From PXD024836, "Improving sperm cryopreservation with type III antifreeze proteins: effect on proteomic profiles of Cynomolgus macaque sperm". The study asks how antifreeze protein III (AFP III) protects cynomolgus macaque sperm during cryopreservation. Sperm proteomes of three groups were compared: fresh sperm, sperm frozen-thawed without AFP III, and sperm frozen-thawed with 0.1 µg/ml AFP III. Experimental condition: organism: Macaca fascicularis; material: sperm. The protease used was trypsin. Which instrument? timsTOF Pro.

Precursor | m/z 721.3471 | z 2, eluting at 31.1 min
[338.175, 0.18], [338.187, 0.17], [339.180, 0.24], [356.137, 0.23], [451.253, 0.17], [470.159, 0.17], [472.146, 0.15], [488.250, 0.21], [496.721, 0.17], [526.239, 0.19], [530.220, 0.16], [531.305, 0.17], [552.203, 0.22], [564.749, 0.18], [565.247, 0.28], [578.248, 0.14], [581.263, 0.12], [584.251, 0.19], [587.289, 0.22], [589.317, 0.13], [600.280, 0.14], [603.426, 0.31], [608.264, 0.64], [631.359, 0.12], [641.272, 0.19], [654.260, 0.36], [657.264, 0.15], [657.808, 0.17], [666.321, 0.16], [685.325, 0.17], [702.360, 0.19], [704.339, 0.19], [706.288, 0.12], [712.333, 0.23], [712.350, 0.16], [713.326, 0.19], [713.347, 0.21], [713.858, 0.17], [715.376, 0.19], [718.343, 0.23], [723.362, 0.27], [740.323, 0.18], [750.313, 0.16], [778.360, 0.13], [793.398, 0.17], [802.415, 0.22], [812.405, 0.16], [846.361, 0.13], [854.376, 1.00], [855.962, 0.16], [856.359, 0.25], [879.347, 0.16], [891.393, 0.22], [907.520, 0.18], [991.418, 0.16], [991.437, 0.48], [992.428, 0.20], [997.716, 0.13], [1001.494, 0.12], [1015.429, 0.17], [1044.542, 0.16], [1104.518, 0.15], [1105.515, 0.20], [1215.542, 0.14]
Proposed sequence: LLSHHNVMGDYR (0.99)
PTMs: none
Mass error: -9.4 ppm
Matched intensity: 29%
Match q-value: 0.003
Observed mass: 1440.680 Da
Fragment matches: y2+ = 338.19, y5+ = 641.27, y6+ = 740.32, y7+ = 854.38, y8+ = 991.44, y9++ = 564.75, y10+ = 1215.54, y10++ = 608.26, b6+ = 702.36, b10+ = 1104.52, b6-NH3+ = 685.33, prec-H2O++ = 712.35, b10+ 13C = 1105.52